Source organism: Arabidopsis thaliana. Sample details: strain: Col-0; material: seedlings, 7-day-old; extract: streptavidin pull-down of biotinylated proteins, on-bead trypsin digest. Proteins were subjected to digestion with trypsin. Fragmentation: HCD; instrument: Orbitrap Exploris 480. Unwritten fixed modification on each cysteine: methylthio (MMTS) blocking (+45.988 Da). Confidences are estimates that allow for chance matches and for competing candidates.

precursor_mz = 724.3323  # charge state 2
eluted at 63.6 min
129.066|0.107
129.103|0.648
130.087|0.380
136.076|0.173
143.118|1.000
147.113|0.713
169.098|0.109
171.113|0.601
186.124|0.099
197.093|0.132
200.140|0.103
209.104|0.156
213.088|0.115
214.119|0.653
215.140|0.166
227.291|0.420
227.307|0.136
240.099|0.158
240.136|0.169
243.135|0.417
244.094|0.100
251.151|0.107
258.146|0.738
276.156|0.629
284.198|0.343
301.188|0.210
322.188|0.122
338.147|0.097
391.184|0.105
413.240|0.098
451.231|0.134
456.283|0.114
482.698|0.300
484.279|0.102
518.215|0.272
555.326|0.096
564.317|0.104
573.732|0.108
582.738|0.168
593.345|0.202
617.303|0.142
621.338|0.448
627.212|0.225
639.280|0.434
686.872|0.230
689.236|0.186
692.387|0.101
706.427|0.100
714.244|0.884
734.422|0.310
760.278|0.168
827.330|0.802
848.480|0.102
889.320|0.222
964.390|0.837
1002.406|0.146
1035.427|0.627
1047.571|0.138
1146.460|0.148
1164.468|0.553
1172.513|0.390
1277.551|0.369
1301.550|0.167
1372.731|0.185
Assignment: GILEAHLSSCDEK (very strong)
Molecular formula: C59H98N16O22S2
Bond coverage: 10 of 12
Observed mass: 1446.650 Da
Order taken from the database: G1-I2, S9-C10
Fragment ions: y1-H2O = 129.103, y1-NH3 = 130.087, a2 = 143.118, y1 = 147.113, b2 = 171.113, internal AH = 209.104, internal LE-CO = 215.140, internal LE = 243.135, internal HL = 251.151, y2-H2O = 258.146, y2 = 276.156, b3 = 284.198, internal AHL = 322.188, internal EAH = 338.147, y3 = 391.184, b4 = 413.240, internal LEAH = 451.231, a5 = 456.283, y8++ = 482.698, b5 = 484.279, y9++ = 518.215, y10-H2O++ = 573.732, y10++ = 582.738, a6 = 593.345, b6 = 621.338, y5 = 627.212, y11++ = 639.280, a7 = 706.427, y6 = 714.244, b7 = 734.422, y7 = 827.330, y8 = 964.390, y9 = 1035.427, y10-H2O = 1146.460, y10 = 1164.468, b11 = 1172.513, y11 = 1277.551, b12 = 1301.550